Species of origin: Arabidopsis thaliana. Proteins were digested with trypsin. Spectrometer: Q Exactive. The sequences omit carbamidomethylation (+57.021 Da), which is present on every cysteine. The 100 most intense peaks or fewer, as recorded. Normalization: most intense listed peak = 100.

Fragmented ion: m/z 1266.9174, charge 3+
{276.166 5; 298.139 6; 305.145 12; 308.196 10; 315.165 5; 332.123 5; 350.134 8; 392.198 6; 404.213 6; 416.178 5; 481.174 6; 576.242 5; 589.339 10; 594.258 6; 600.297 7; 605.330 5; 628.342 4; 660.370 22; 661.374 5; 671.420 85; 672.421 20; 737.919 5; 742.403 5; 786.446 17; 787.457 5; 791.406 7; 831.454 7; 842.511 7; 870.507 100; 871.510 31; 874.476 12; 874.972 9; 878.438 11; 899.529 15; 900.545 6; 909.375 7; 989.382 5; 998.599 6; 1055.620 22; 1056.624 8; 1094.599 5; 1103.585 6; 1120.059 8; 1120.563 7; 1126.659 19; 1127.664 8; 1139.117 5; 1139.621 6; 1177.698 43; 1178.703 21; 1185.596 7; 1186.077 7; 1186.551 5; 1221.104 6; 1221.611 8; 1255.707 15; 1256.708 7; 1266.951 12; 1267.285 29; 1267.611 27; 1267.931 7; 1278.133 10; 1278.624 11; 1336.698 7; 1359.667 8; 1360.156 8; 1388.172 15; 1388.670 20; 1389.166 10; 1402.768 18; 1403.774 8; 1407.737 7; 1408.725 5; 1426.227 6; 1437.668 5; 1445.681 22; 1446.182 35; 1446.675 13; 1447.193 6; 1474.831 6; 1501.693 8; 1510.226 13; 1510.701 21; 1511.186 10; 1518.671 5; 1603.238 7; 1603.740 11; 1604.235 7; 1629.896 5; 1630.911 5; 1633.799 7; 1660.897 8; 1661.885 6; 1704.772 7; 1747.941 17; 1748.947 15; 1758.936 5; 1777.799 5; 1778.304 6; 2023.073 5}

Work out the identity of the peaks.
276.166 [y2], 671.420 [y6], 786.446 [y7], 899.529 [y8], 998.599 [y9], 1055.620 [y10], 1126.659 [y11], 1255.707 [y12], 1402.768 [y13], 1629.896 [y15], 1758.936 [y16], 2023.073 [y18], 1120.059 [y20^2+], 1185.596 [y21^2+], 1221.104 [y22^2+], 1278.133 [y23^2+], 1359.667 [y24^2+], 1388.172 [y25^2+], 1445.681 [y26^2+], 1603.238 [y28^2+], 1777.799 [y31^2+], 392.198 [b3], 594.258 [b5], 909.375 [b7], 1501.693 [y27-17^2+], 576.242 [b5-18], 332.123 [internal FSD-18], 350.134 [internal FSD], 481.174 [internal MFSD], 672.421 [y6 isotope], 1056.624 [y10 isotope], 1120.563 [y20^2+ isotope], 1127.664 [y11 isotope], 1221.611 [y22^2+ isotope], 1256.708 [y12 isotope], 1278.624 [y23^2+ isotope], 1388.670 [y25^2+ isotope], 1389.166 [y25^2+ 2nd isotope], 1403.774 [y13 isotope], 1446.182 [y26^2+ isotope], 1446.675 [y26^2+ 2nd isotope], 1603.740 [y28^2+ isotope], 1604.235 [y28^2+ 2nd isotope], 1630.911 [y15 isotope], 1778.304 [y31^2+ isotope]

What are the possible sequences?
#1 IMFSDWEN[Deamidated]GYNAMTDTYENLFEAGVIDPAKVTR (0.99)

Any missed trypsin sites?
Count: 1. Location: after K30.

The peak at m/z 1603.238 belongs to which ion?
m/z 1603.238 is assigned as y28^2+, that is, the last 28 residues (WENGYNAMTDTYENLFEAGVIDPAKVTR), charge 2+.

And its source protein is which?
Chaperonin 60 subunit alpha 1, chloroplastic (CPN60A1, P21238), residues 515 to 547 (not unique: other genes encoding it, 2).